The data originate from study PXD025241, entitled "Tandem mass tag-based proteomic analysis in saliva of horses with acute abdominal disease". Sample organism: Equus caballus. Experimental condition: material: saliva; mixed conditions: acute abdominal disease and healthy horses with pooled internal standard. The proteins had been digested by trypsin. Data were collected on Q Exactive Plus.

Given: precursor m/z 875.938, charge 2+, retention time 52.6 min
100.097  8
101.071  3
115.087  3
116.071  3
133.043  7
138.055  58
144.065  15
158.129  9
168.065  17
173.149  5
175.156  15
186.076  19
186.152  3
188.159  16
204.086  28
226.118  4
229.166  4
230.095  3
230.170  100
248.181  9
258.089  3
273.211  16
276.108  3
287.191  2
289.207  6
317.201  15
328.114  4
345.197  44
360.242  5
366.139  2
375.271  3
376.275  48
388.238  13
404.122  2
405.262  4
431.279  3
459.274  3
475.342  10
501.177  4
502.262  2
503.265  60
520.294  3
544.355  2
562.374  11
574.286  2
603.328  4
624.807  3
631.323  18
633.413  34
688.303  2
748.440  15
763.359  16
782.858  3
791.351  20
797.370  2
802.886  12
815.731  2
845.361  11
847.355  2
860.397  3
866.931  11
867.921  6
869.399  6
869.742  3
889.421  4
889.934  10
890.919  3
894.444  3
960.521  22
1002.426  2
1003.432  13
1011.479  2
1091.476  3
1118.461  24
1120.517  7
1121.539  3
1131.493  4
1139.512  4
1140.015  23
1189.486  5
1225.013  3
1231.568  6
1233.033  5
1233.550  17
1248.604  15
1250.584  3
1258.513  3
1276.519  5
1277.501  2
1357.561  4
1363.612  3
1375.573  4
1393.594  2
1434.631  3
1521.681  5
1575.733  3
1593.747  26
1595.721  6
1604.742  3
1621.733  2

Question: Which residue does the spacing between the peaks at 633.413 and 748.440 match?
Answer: The two peaks differ by 115.027; this matches aspartate (D), residue mass 115.027.

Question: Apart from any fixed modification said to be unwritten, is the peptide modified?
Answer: Yes. The peptide carries the following: a TMT 6/10/11-plex tag on the N-terminus, carbamidomethylation on C5 and a TMT 6/10/11-plex tag on K12.

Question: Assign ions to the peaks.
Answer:
mz,ion
376.275,y1
475.342,y2
562.374,y3
633.413,y4
748.440,y5
960.521,y7
1248.604,y9
624.807,y9++
317.201,b1
388.238,b2
503.265,b3
631.323,b4
791.351,b5
1003.432,b7
1118.461,b8
1189.486,b9
1276.519,b10
1231.568,y9-NH3
1258.513,b10-H2O
289.207,a1
360.242,a2
603.328,a4
763.359,a5
866.931,parent-H2O++
328.114,internal PDD
404.122,internal DQC(cam)
501.177,internal DQC(cam)P
101.071,Imm-Q
133.043,Imm-C(cam)
230.170,tag ion

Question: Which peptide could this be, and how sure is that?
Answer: (tmt)-SADQC(cam)PDDASVK(tmt) (almost certain)

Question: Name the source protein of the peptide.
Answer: Ig-like domain-containing protein (A0A9L0SDG9), residues 112 to 123 (shared; other genes: 8).

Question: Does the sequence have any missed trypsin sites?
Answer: The peptide contains none.

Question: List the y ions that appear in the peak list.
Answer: y1, y2, y3, y4, y5, y7 and y9.